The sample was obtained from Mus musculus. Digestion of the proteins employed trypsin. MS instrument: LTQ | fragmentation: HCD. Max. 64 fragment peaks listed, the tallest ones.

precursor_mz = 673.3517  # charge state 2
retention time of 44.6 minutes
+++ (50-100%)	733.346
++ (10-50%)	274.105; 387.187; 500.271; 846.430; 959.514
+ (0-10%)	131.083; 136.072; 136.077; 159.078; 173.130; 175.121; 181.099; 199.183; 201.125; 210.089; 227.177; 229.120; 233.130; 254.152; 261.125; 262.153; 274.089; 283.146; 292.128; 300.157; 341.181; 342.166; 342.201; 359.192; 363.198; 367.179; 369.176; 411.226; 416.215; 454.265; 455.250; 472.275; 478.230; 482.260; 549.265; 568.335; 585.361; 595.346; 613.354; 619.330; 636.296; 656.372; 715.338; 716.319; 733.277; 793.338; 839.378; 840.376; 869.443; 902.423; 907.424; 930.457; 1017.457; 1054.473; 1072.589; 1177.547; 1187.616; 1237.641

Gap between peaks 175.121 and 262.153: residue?
The step is 87.032; serine (S) has residue mass 87.032 and matches it.

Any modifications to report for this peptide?
No.

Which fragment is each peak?
y1 +R 175.121; y2 +S 262.153; y3 +T 363.198; y4 +D 478.230; y5 +A 549.265; y6 +S 636.296; y7 +P 733.346; y7(2+) 367.179; y8 +L 846.430; y9 +L 959.514; y10 +L 1072.589; y11 +D 1187.616; b2 +SA 159.078; b3 +D 274.105; b4 +L 387.187; b5 +L 500.271; b6 +L 613.354; y7-H2O 715.338; y7-NH3 716.319; b4-H2O 369.176; b5-H2O 482.260; b6-H2O 595.346; a2 131.083; a4 359.192; a5 472.275; a6 585.361; internal LL 227.177; internal ADL 300.157; internal DLL 342.201

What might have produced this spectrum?
SADLLLPSADTSR (0.99)